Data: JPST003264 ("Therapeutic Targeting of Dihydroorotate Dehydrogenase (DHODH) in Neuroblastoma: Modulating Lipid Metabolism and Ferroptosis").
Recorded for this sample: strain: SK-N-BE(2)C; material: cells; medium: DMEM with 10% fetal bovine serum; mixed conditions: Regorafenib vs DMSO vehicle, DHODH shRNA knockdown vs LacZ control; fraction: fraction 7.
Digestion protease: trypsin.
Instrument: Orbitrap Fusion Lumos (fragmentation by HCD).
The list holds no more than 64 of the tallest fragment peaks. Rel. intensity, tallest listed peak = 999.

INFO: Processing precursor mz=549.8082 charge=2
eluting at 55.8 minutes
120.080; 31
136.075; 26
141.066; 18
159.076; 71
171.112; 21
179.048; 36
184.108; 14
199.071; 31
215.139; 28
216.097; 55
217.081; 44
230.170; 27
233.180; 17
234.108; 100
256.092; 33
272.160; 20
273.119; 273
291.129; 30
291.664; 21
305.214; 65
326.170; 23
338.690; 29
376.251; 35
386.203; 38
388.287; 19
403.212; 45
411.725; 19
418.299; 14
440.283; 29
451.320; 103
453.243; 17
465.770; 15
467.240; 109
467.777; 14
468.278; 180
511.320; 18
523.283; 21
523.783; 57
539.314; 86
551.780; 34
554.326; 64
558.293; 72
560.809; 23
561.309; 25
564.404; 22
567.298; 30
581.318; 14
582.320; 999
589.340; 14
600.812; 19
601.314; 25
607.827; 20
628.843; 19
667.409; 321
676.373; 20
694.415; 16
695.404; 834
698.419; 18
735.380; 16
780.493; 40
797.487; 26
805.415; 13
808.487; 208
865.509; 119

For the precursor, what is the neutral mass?
1097.602 Da = 2 × (m/z − 1.00728).

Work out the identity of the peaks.
234.108 is y(2) +TN, 291.129 is y(3) +G, 468.278 is b(1) +[+304.2071]-Y, 582.320 is b(2) +N, 695.404 is b(3) +I, 808.487 is b(4) +L, 865.509 is b(5) +G, 216.097 is y(2)-18, 217.081 is y(2)-17, 273.119 is y(3)-18, 386.203 is y(4)-18, 440.283 is a(1), 554.326 is a(2), 667.409 is a(3), 780.493 is a(4), 141.066 is int. GT-18, 159.076 is int. GT, 171.112 is int. LG, 272.160 is int. LGT, 136.075 is immonium Y, 305.214 is cleaved tag

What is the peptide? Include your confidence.
- [+304.2071]-YNILGTN: very likely, 90%

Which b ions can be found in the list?
b1, b2, b3, b4 and b5.

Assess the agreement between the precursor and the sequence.
Error in ppm: -2.1 (calculated m/z 549.8094).